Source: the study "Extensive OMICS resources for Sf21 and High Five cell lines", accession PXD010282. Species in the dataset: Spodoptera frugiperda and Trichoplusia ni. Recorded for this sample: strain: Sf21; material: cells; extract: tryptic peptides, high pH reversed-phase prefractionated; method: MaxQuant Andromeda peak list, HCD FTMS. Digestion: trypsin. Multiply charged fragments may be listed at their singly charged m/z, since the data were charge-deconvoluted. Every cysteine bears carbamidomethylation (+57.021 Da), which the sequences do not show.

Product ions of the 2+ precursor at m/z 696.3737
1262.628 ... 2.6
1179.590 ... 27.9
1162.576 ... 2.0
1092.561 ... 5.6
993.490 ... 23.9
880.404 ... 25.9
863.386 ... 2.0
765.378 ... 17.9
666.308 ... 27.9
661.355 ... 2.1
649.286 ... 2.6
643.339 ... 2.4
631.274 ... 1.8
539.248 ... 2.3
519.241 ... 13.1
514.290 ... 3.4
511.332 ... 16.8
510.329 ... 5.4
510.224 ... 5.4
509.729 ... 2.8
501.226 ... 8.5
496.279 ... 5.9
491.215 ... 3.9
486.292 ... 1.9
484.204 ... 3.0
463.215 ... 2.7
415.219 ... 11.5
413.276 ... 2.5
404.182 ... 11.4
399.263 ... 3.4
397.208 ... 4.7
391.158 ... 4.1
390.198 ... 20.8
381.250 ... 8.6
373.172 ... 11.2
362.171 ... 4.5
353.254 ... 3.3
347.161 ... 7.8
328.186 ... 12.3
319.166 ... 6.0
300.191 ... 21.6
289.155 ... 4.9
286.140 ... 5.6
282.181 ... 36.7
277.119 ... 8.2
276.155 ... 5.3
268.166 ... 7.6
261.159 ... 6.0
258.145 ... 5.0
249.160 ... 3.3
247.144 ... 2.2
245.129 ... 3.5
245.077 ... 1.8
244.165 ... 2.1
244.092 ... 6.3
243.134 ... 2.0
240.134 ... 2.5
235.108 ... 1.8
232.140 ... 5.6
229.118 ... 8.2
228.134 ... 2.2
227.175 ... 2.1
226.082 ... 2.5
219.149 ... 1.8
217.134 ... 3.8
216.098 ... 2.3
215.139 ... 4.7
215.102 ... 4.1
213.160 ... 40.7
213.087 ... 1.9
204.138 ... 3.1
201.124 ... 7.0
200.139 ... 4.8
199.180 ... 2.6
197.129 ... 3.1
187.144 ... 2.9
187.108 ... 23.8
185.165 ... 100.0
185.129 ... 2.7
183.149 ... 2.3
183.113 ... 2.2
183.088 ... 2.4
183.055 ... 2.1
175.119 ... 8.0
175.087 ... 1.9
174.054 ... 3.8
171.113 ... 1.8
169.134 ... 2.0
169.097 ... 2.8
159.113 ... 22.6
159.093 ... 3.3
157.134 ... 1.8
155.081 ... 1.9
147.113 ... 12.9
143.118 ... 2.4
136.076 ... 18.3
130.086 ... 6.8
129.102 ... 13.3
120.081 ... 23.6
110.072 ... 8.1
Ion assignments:
  120.081 imm F
  129.102 y1-H2O+
  130.086 y1-NH3+
  147.113 y1+
  159.113 int(VS-CO)
  169.097 int(VS-H2O)
  185.165 a2+
  187.108 int(VS)
  201.124 int(ID-CO)
  213.160 b2+
  215.102 int(DV)
  216.098 int(EN-CO)
  219.149 int(VF-CO)
  226.082 int(EN-H2O)
  229.118 int(ID)
  244.092 int(EN)
  247.144 int(VF)
  258.145 y2-H2O+
  276.155 y2+
  277.119 int(FE)
  282.181 b3-H2O+
  300.191 b3+
  328.186 int(VID)
  362.171 int(DVF)
  373.172 y3-NH3+
  381.250 b4-H2O+
  390.198 y3+
  391.158 int(FEN)
  399.263 b4+
  415.219 int(SVID)
  491.215 int(DVFE)
  501.226 y4-H2O+
  519.241 y4+
  649.286 y5-NH3+
  666.308 y5+
  765.378 y6+
  863.386 y7-NH3+
  880.404 y7+
  993.490 y8+
  1092.561 y9+
  1179.590 y10+
First choice: IVSVIDVFENEK
Confidence in the match: confident
Modifications: none
Formula: C63H102N14O21
Precursor mass error: -1.1 ppm
Share of listed intensity explained: 71%
Bond coverage: 10 of 11
Residues the ladder does not order: I1-V2